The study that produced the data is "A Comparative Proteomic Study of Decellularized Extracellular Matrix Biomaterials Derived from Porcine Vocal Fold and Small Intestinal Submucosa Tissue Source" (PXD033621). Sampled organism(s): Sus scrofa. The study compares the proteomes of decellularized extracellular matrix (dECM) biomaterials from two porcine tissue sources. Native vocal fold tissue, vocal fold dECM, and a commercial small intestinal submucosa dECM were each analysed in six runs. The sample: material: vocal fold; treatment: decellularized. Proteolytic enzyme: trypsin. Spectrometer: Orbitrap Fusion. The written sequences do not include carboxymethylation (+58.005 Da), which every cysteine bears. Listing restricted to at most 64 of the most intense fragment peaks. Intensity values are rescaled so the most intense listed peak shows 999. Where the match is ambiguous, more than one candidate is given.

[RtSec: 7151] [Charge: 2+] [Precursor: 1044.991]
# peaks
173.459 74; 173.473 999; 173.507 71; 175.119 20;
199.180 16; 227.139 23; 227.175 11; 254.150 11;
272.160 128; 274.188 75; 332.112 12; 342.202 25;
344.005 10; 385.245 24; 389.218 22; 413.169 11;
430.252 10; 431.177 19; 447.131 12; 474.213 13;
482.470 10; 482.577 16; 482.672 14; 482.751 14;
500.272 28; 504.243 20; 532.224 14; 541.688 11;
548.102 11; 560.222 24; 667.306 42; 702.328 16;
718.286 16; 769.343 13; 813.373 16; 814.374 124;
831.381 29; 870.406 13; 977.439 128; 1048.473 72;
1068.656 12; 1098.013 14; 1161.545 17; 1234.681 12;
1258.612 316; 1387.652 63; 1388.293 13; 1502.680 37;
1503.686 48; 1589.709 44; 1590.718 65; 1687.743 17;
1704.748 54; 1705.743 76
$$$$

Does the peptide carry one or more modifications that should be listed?
No, there is none to report.

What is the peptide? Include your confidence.
SAILDSDEPLAYFYDDVR
Match confidence: near certain, 99%

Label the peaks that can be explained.
175.119,y1
199.180,int. IL-CO
227.175,int. IL
254.150,b3-H2O
272.160,b3
274.188,y2
342.202,int. ILD
385.245,b4
389.218,y3
431.177,int. LDSD
500.272,b5
504.243,y4
667.306,y5
702.328,b7
814.374,y6
831.381,b8
977.439,y7
1048.473,y8
1258.612,y10
1387.652,y11
1502.680,y12
1503.686,y12 iso1
1589.709,y13
1590.718,y13 iso1
1704.748,y14
1705.743,y14 iso1

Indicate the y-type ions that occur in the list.
y1, y2, y3, y4, y5, y6, y7, y8, y10, y11, y12, y13 and y14.